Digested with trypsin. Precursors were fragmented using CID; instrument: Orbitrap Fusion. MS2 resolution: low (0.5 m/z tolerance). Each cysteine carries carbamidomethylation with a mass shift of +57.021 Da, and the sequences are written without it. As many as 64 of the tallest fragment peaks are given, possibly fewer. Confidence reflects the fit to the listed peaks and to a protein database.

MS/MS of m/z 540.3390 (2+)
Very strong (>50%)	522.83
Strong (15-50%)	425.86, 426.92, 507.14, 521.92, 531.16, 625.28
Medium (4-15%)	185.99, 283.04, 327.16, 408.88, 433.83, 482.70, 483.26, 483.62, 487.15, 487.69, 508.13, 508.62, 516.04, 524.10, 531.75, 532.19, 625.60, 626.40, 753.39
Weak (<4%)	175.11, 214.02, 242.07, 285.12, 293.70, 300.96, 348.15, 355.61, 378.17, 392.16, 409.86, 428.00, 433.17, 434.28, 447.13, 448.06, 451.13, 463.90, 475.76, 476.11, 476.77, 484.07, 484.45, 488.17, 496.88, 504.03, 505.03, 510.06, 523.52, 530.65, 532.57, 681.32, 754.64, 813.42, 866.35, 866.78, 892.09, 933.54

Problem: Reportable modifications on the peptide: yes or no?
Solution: No reportable modification.

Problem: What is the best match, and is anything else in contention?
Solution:
* NVIKPAPGKR (secure)

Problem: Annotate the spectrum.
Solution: 175.11 is y1 | 185.99 is a2 | 285.12 is y2-H2O | 327.16 is b3 | 433.83 is y8++ | 483.26 is y9++ | 531.16 is p-H2O++ | 625.28 is y6 | 753.39 is y7